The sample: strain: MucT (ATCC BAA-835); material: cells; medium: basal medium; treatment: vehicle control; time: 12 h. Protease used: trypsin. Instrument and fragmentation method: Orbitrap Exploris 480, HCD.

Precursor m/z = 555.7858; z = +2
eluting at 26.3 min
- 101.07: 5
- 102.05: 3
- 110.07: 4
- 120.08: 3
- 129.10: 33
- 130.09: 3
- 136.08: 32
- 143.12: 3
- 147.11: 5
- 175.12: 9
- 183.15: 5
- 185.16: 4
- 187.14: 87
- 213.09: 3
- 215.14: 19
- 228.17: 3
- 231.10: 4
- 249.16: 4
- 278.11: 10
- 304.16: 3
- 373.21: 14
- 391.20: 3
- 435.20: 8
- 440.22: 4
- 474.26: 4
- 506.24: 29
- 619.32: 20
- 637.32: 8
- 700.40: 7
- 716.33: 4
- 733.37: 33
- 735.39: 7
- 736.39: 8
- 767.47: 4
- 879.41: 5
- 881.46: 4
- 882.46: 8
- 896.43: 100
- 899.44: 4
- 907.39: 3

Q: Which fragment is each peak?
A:
- 175.12: y1
- 304.16: y2
- 435.20: y3
- 506.24: y4
- 619.32: y5
- 733.37: y6
- 896.43: y7
- 215.14: b2
- 879.41: y7-NH3
- 187.14: a2
- 278.11: internal YN
- 391.20: internal IYN
- 102.05: immonium E
- 136.08: immonium Y

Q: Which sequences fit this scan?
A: {"TIYNIAMER": 0.99}
Looks chimeric with: VIKEPSLYVYTPEK (3+), giving y1 147.11, y3 373.21, y4 474.26, y5 637.32, y6 736.39, b7 767.47